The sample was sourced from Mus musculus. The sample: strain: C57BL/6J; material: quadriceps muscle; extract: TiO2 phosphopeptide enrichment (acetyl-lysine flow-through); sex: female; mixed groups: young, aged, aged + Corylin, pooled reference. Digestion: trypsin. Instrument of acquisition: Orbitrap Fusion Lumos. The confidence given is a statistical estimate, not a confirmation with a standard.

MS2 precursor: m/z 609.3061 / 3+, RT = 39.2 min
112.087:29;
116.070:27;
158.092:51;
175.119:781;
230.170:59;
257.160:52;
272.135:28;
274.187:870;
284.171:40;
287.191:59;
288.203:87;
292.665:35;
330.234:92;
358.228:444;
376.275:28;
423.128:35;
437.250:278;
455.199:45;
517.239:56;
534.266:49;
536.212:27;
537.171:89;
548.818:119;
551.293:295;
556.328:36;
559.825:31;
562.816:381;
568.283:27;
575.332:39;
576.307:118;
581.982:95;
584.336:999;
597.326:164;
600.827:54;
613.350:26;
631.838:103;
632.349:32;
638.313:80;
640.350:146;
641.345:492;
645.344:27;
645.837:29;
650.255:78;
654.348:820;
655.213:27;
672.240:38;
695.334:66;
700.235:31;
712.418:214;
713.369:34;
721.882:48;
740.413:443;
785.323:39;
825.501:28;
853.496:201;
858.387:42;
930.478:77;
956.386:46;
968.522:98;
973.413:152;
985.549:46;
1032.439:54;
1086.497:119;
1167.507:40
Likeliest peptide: [TMT6plex]-GAPEGVIDRC[Trioxidation]NYVR (0.90)
Calculated mass: 1824.8991 Da | Precursor mass error: -1.5 ppm | Protein match: Sarcoplasmic/endoplasmic reticulum calcium ATPase 1 (Atp2a1, Q8R429) | Location: 516-529 | Protein's organism: Mus musculus | Order not fixed by the main ion series: P3-G5
Annotated peaks: 274.187 (y2) | 175.119 (y1) | 641.345 (b5) | 358.228 (b2) | 740.413 (b6) | 562.816 (b9^2+) | 551.293 (y4) | 437.250 (y3) | 712.418 (a6) | 853.496 (b7) | 973.413 (y7) | 1086.497 (y8) | 968.522 (b8) | 330.234 (a2) | 537.171 (internal DRC[Trioxidation]N) | 638.313 (b10^2+) | 695.334 (b11^2+) | 230.170 (tag ion) | 287.191 (b1) | 257.160 (y2-NH3) | 158.092 (y1-NH3) | 534.266 (y4-NH3) | 956.386 (y7-NH3) | 858.387 (y6) | 423.128 (internal DRC[Trioxidation]) | 112.087 (Imm-R-NH3) | 272.135 (internal DR) | 825.501 (a7) | 536.212 (internal IDRC[Trioxidation]) | 613.350 (a5)